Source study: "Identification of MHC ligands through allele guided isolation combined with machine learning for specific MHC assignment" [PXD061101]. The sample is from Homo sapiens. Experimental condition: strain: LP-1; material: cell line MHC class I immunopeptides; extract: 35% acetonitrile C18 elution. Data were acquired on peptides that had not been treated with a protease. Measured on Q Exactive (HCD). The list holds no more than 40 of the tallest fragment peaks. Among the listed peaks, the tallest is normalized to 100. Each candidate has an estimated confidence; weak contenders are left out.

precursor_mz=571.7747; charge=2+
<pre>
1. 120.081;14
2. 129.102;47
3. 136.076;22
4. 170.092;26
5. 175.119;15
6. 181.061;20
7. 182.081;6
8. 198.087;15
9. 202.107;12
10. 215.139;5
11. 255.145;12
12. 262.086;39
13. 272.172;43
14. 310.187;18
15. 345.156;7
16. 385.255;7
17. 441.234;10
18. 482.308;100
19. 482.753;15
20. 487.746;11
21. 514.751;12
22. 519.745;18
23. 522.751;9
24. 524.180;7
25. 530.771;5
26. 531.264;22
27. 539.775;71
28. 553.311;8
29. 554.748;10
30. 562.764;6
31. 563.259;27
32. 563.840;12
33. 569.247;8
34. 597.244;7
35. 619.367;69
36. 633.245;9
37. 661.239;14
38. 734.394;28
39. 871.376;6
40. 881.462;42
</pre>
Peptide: NM(+15.99)FDHPIPR (confident)
PTMs: oxidation on M2; Molecular formula: C50H75N15O14S; Calculated mass: 1141.5339 Da; Mass error: +0.9 ppm; Protein match: Ubiquitin recognition factor in ER-associated degradation protein 1 (UFD1, Q92890); Measured neutral mass: 1141.535 Da
Annotated peaks: 120.081 imm. F, 175.119 y1, 198.087 b2-CH4SO, 255.145 y2-NH3, 262.086 b2, 272.172 y2, 310.187 y5^2+, 345.156 b3-CH4SO, 385.255 y3, 441.234 y7^2+, 482.308 y4, 482.753 y8-CH4SO^2+, 514.751 y8^2+, 524.180 b4, 539.775 p-CH4SO^2+, 562.764 p-H2O^2+, 563.259 p-NH3^2+, 597.244 b5-CH4SO, 619.367 y5, 633.245 a5, 661.239 b5, 734.394 y6, 871.376 b7, 881.462 y7